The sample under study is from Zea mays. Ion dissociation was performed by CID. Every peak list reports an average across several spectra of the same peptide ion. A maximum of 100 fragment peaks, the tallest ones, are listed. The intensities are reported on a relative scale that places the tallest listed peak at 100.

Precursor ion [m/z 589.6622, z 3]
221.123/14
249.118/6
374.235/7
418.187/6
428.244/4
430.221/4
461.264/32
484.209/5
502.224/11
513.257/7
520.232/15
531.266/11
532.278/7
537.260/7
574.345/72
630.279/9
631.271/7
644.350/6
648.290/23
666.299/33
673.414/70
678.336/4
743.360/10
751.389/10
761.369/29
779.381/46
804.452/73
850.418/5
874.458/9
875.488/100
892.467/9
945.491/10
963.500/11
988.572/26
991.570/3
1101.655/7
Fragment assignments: y3 +NLK (374.235), y4 +S (461.264), y5 +L (574.345), y6 +V (673.414), y7 +M (804.452), y8 +A (875.488), y9 +L (988.572), y10 +L (1101.655), b2 +TF (249.118), b6 (666.299), b7 +L (779.381), b8 +L (892.467), b9 +A (963.500), b5-H2O (520.232), b6-H2O (648.290), b7-H2O (761.369), b8-H2O (874.458), b9-H2O (945.491), a2 (221.123), a7 (751.389), TSTQ internal (418.187), LSNL internal (428.244), STQL internal (430.221)
Peptide candidates:
- TFTSTQLLAMVLSNLK 0.99
Matched intensity: 87%; Bonds covered: 9 of 15; Order taken from the database: T1-F2, T3-Q6, N14-K16